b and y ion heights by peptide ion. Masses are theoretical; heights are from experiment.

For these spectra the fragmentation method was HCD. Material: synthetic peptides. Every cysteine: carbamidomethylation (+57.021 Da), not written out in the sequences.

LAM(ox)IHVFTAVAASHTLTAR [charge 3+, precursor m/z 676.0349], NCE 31
175.119 (771) <y(1)>; 185.128 (535) <b(2)>; 332.164 (394) <b(3)>;
349.701 (371) <y(6)++>; 428.735 (281) <y(8)++>; 460.288 (327) <y(4)>;
464.254 (310) <y(9)++>; 550.302 (314) <b(10)++>; 561.336 (817) <y(5)>;
673.365 (513) <y(13)++>; 681.375 (360) <b(6)>; 698.394 (524) <y(6)>;
722.899 (744) <y(14)++>; 785.426 (853) <y(7)>; 791.428 (738) <y(15)++>;
856.464 (935) <y(8)>; 927.501 (999) <y(9)>; 1000.528 (623) <b(9)>;
1026.569 (537) <y(10)>; 1099.597 (265) <b(10)>

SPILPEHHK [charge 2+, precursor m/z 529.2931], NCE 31
147.113 (179) <y(1)>; 185.092 (246) <b(2)>; 284.172 (125) <y(2)>;
298.176 (596) <b(3)>; 324.167 (31) <y(5)++>; 411.260 (166) <b(4)>;
421.231 (100) <y(3)>; 485.777 (173) <y(8)++>; 550.273 (41) <y(4)>;
647.326 (999) <y(5)>; 760.410 (351) <y(6)>; 873.494 (197) <y(7)>

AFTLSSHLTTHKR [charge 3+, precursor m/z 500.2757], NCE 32
175.119 (156) <y(1)>; 219.113 (182) <b(2)>; 303.214 (26) <y(2)>;
320.160 (66) <b(3)>; 378.230 (24) <y(6)++>; 440.273 (37) <y(3)>;
446.759 (167) <y(7)++>; 490.275 (143) <y(8)++>; 533.791 (518) <y(9)++>;
541.320 (95) <y(4)>; 590.333 (316) <y(10)++>; 640.857 (999) <y(11)++>;
642.368 (281) <y(5)>; 714.391 (79) <y(12)++>; 755.452 (180) <y(6)>;
892.511 (65) <y(7)>; 979.543 (42) <y(8)>; 1066.575 (92) <y(9)>

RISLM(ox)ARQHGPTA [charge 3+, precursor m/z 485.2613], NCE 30
191.103 (48) <y(2)>; 288.155 (220) <y(3)>; 345.177 (113) <y(4)>;
422.745 (54) <b(7)++>; 470.309 (33) <b(4)>; 486.774 (79) <b(8)++>;
555.303 (750) <b(9)++>; 583.814 (999) <b(10)++>

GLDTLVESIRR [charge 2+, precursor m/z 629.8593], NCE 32
171.113 (124) <b(2)>; 175.119 (503) <y(1)>; 286.140 (100) <b(3)>;
380.227 (35) <y(6)++>; 387.187 (163) <b(4)>; 436.769 (45) <y(7)++>;
487.293 (999) <y(8)++>; 500.271 (86) <b(5)>; 531.336 (159) <y(4)>;
544.807 (136) <y(9)++>; 599.340 (44) <b(6)>; 601.349 (34) <y(10)++>;
660.379 (101) <y(5)>; 759.447 (170) <y(6)>; 872.531 (43) <y(7)>;
1084.600 (177) <b(10)>

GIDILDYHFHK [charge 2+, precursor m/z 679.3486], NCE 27
147.113 (122) <y(1)>; 171.113 (237) <b(2)>; 284.172 (188) <y(2)>;
286.140 (923) <b(3)>; 399.224 (353) <b(4)>; 431.240 (161) <y(3)>;
480.240 (131) <y(7)++>; 512.308 (61) <b(5)>; 536.782 (372) <y(8)++>;
568.299 (175) <y(4)>; 594.296 (654) <y(9)++>; 606.296 (85) <b(10)++>;
627.335 (33) <b(6)>; 731.362 (332) <y(5)>; 790.398 (23) <b(7)>;
846.389 (730) <y(6)>; 927.457 (82) <b(8)>; 959.473 (999) <y(7)>;
1072.557 (165) <y(8)>; 1074.526 (114) <b(9)>; 1187.584 (486) <y(9)>;
1211.584 (165) <b(10)>

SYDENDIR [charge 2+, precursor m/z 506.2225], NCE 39
175.119 (851) <y(1)>; 251.103 (139) <b(2)>; 288.203 (999) <y(2)>;
403.230 (91) <y(3)>; 517.273 (192) <y(4)>; 646.315 (251) <y(5)>;
761.342 (644) <y(6)>; 924.406 (67) <y(7)>

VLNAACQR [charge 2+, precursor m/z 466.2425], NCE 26
175.119 (22) <y(1)>; 213.160 (214) <b(2)>; 267.626 (3) <y(4)++>;
303.145 (6) <y(5)++>; 303.178 (15) <y(2)>; 327.203 (75) <b(3)>;
360.166 (32) <y(6)++>; 398.240 (16) <b(4)>; 416.708 (46) <y(7)++>;
463.208 (117) <y(3)>; 534.245 (252) <y(4)>; 605.282 (253) <y(5)>;
719.325 (999) <y(6)>; 832.409 (100) <y(7)>

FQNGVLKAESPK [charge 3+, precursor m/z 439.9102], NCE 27
147.113 (620) <y(1)>; 244.166 (241) <y(2)>; 276.134 (217) <b(2)>;
330.190 (48) <y(6)++>; 331.198 (68) <y(3)>; 386.732 (52) <y(7)++>;
464.777 (175) <y(9)++>; 521.798 (999) <y(10)++>; 531.277 (358) <y(5)>;
585.828 (446) <y(11)++>; 659.372 (293) <y(6)>; 772.456 (292) <y(7)>

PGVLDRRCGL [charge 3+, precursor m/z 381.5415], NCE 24
132.102 (33) <y(1)>; 155.081 (32) <b(2)>; 254.150 (12) <b(3)>;
331.182 (141) <y(5)++>; 388.695 (9) <y(6)++>; 445.237 (48) <y(7)++>;
482.261 (27) <b(5)>; 494.771 (118) <y(8)++>; 505.255 (7) <y(4)>;
523.282 (999) <y(9)++>

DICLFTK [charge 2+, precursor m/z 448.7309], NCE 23
147.113 (125) <y(1)>; 229.118 (238) <b(2)>; 248.160 (61) <y(2)>;
334.675 (96) <y(5)++>; 389.149 (66) <b(3)>; 391.217 (48) <y(6)++>;
395.229 (89) <y(3)>; 502.233 (17) <b(4)>; 508.313 (138) <y(4)>;
649.301 (7) <b(5)>; 668.344 (999) <y(5)>